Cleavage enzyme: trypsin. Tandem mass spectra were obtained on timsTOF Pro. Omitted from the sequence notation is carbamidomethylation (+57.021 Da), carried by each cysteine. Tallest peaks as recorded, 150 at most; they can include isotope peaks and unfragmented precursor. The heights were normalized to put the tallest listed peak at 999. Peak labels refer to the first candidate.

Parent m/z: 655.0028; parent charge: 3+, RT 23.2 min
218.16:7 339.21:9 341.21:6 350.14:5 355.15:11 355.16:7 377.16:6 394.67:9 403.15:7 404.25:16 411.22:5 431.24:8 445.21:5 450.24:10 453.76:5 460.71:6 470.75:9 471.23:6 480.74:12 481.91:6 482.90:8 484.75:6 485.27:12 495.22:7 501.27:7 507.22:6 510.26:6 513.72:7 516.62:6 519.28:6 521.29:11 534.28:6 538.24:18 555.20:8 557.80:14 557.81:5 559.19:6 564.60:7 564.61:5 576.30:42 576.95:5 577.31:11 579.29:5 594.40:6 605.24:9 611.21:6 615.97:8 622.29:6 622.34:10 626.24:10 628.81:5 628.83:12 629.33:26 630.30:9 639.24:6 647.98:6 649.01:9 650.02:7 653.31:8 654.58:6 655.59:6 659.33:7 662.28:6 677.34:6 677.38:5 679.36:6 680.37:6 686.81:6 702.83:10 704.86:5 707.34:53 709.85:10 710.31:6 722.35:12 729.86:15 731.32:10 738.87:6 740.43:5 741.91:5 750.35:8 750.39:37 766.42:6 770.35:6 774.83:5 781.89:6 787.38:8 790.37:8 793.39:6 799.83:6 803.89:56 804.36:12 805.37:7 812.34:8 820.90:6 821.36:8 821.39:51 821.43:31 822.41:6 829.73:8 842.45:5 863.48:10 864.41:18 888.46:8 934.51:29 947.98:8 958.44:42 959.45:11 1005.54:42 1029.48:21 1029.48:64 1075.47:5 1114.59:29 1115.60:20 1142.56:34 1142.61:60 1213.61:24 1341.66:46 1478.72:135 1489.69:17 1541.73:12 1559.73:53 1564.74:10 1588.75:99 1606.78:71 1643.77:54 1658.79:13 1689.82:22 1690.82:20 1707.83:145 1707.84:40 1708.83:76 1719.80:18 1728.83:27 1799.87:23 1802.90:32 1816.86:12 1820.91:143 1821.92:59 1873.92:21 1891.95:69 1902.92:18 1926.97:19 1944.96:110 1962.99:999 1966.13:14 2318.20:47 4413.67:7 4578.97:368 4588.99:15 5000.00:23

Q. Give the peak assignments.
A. 404.25 -> y4, 519.28 -> y5 +D, 576.30 -> y6 +G, 707.34 -> y7 +M, 821.39 -> y8 +N, 958.44 -> y9 +H, 1029.48 -> y10 +A, 1142.56 -> y11 +I, 1213.61 -> y12 +A, 1341.66 -> y13 +Q, 1478.72 -> y14 +H, 1606.78 -> y15 +Q, 803.89 -> y15++, 1707.83 -> y16 +T, 1820.91 -> y17 +L, 1891.95 -> y18 +A, 485.27 -> b5, 622.34 -> b6 +H, 750.39 -> b7 +Q, 821.43 -> b8 +A, 411.22 -> b8++, 934.51 -> b9 +I, 1005.54 -> b10 +A, 1142.61 -> b11 +H, 628.83 -> b12++ +N, 1559.73 -> b15 +MGD, 1658.79 -> b16 +V, 1816.86 -> b18 +SA, 501.27 -> y5-H2O, 804.36 -> y8-NH3, 1588.75 -> y15-H2O, 1689.82 -> y16-H2O, 1802.90 -> y17-H2O, 1873.92 -> y18-H2O, 339.21 -> b4-H2O, 1541.73 -> b15-H2O, 820.90 -> b16-H2O++, 1728.83 -> b17-NH3, 864.41 -> b17-H2O++, 1799.87 -> b18-NH3, 1962.99 -> prec, 805.37 -> y8-NH3 isotope, 959.45 -> y9 isotope, 1690.82 -> y16-H2O isotope, 1708.83 -> y16 isotope, 1821.92 -> y17 isotope

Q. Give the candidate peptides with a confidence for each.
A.
1. AALTQHQAIAHNMGDVSAK 99%

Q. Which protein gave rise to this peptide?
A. Uncharacterized protein (BJG266_LOCUS1483, A0A814NNH5, Adineta steineri), residues 187 to 205; the same sequence is also encoded elsewhere (other genes: 6).